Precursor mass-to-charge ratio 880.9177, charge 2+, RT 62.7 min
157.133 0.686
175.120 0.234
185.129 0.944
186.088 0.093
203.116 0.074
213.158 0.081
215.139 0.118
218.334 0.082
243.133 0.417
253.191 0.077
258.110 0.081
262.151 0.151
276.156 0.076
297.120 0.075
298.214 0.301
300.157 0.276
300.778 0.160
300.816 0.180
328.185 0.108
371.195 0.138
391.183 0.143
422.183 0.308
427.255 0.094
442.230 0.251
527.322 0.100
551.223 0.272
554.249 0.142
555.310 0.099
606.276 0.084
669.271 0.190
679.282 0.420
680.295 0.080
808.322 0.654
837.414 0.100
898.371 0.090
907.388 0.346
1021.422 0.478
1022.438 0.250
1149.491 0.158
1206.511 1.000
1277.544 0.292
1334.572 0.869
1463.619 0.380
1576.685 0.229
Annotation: 175.120 is y1 +R, 262.151 is y2 +S, 422.183 is y3 +C[+57.0215], 551.223 is y4 +E, 679.282 is y5 +Q, 808.322 is y6 +E, 907.388 is y7 +V, 1021.422 is y8 +N, 1149.491 is y9 +Q, 1206.511 is y10 +G, 1277.544 is y11 +A, 1334.572 is y12 +G, 1463.619 is y13 +E, 1576.685 is y14 +L, 185.129 is b2 +AI, 298.214 is b3 +L, 427.255 is b4 +E, 555.310 is b6 +GA, 837.414 is b9-NH3, 157.133 is a2, 186.088 is internal GQ, 215.139 is internal LE-CO, 243.133 is internal LE, 258.110 is internal EQ, 300.157 is internal LEG, 371.195 is internal LEGA
Candidates:
* AILEGAGQNVEQEC[+57.0215]SR	0.99
Mods: carbamidomethylation on C14
Theoretical neutral mass: 1759.8159 Da
Error: +2.8 ppm
Bonds covered: 14 of 15
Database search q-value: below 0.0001
Precursor neutral mass: 1759.821 Da

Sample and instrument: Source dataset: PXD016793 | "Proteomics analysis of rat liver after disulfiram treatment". Organism of origin: Rattus norvegicus. The sample: strain: Sprague-Dawley; material: liver; treatment: disulfiram; dose: 100 mg/kg body weight; medium: standard diet; time: 12 weeks. Proteins were cut into peptides with trypsin. Fragmentation was carried out by HCD, with Q Exactive as the instrument.